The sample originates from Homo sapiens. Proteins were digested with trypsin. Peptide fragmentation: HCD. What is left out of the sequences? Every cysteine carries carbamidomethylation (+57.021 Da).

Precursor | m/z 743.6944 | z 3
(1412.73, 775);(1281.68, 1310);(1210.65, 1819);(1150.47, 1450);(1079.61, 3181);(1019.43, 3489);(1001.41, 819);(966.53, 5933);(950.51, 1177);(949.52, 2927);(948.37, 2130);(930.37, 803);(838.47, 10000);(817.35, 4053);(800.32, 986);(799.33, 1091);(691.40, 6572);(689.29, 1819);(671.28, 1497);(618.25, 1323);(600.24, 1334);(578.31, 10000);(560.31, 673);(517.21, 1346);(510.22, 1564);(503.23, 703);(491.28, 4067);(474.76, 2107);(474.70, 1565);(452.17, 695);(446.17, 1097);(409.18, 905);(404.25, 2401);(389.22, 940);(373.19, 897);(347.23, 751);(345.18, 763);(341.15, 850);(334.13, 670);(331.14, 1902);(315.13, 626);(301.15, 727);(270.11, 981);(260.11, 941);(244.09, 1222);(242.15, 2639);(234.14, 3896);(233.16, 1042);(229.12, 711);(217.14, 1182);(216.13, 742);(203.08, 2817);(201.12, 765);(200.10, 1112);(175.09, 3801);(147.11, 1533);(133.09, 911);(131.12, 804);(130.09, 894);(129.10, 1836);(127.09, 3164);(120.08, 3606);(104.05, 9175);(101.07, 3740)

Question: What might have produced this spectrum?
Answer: AMQDATAQMAMLQFISSGLSK - confident, 99%

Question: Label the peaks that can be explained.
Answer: 578.31 y6, 838.47 y8, 104.05 imm(M), 691.40 y7, 966.53 y9, 491.28 y5, 817.35 b8, 234.14 y2, 175.09 a2, 101.07 imm(Q), 120.08 imm(F), 1019.43 b10, 1079.61 y10, 203.08 b2, 242.15 int LQ, 404.25 y4, 474.76 y9-18(2+), 331.14 b3, 129.10 y1-18, 689.29 b7, 1210.65 y11, 147.11 y1, 671.28 b7-18, 1150.47 b11, 517.21 b5, 600.24 b6-18, 618.25 b6, 1281.68 y12, 244.09 int QD, 200.10 int AQ, 446.17 b4, 800.32 b8-17, 260.11 int MQ, 389.22 int LQF, 373.19 int MLQ, 130.09 y1-17, 1001.41 b10-18, 930.37 b9-18, 1412.73 y13, 201.12 int IS, 345.18 int ISSG, 347.23 y3, 216.13 y2-18, 301.15 int TAQ, 334.13 int MAM, 315.13 int QDA

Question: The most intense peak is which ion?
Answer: Assignment for m/z 578.31: y6, i.e. the last 6 residues (SSGLSK), charge 1+.

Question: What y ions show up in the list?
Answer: y1, y2, y3, y4, y5, y6, y7, y8, y9, y10, y11, y12 and y13.